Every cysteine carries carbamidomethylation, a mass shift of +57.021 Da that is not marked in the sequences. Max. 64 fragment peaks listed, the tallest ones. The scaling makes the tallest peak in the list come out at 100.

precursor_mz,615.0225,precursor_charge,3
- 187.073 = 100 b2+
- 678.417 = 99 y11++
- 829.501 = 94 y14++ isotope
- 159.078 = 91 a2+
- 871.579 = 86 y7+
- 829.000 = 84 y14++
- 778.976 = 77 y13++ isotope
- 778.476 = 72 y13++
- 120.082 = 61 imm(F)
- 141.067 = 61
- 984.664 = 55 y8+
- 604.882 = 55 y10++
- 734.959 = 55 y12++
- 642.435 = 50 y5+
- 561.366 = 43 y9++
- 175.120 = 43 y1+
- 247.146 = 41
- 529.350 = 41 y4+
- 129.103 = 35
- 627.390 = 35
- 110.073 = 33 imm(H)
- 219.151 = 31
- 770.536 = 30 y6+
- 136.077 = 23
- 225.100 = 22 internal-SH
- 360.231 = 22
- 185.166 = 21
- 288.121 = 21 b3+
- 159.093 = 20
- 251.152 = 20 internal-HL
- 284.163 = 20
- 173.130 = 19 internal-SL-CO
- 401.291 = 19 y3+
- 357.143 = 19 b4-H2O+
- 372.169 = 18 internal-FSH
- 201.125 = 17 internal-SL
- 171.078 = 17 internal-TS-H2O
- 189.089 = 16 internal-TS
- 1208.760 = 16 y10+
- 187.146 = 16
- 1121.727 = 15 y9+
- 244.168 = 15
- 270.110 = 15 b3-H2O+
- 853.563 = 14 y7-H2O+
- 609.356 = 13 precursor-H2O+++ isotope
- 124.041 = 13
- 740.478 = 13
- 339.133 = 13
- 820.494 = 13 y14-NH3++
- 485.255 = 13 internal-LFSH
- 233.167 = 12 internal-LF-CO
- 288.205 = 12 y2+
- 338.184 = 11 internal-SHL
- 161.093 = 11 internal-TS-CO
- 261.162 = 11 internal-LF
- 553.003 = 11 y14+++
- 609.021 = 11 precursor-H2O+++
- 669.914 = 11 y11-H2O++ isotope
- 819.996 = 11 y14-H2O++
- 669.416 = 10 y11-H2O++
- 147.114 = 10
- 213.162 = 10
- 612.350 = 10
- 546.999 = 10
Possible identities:
#1 GETSLFSHLTKLQILR [near certain, 99%]
Formula: C83H139N23O24
Share of listed intensity explained: 79%
Bond coverage: 14 of 15
Species: Homo sapiens
Precursor neutral mass: 1842.046 Da
Order not fixed by the main ion series: G1-E2

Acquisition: Source species: Homo sapiens. Which fragmentation method? HCD.